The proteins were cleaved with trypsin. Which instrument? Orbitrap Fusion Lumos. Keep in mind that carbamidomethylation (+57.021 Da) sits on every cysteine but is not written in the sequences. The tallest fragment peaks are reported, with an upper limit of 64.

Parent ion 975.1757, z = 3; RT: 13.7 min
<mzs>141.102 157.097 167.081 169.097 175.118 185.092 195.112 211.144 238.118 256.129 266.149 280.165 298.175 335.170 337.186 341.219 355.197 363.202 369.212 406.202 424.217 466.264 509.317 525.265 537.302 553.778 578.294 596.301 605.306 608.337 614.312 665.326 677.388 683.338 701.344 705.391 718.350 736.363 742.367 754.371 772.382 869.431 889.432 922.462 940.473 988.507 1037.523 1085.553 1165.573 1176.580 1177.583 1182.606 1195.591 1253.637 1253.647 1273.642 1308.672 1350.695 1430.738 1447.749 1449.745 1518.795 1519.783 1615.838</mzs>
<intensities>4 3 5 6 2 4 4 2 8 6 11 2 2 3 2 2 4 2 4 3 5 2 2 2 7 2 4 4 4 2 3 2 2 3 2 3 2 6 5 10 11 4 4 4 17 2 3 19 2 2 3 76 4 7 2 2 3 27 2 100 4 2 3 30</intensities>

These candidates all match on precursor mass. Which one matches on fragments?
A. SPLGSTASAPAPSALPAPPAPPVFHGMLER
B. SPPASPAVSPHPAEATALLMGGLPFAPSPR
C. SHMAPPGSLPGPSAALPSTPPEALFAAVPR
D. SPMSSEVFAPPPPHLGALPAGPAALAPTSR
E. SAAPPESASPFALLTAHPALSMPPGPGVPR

The answer is A. b and y ions matched in the spectrum: 23 for A, 2 for B, 2 for C, 4 for D and 2 for E.

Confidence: confident, 98%
Assignments:
mz,ion
175.118,y1
605.306,y5
742.367,y6
889.432,y7
988.507,y8
1085.553,y9
1182.606,y10
1253.647,y11
1350.695,y12
1447.749,y13
1518.795,y14
1615.838,y15
185.092,b2
298.175,b3
355.197,b4
614.312,b7
701.344,b8
772.382,b9
869.431,b10
940.473,b11
1037.523,b12
1195.591,b14
1308.672,b15
1165.573,y10-NH3
167.081,b2-H2O
280.165,b3-H2O
337.186,b4-H2O
424.217,b5-H2O
525.265,b6-H2O
596.301,b7-H2O
683.338,b8-H2O
754.371,b9-H2O
922.462,b11-H2O
1177.583,b14-H2O
157.097,a2
141.102,int(AP-CO)
169.097,int(AP)
195.112,int(PP)
211.144,int(PL)
238.118,int(SAP-H2O)
256.129,int(SAP)
266.149,int(PAP)
363.202,int(PAPP)
369.212,int(PSAL)
466.264,int(PSALP)
537.302,int(PAPSAL)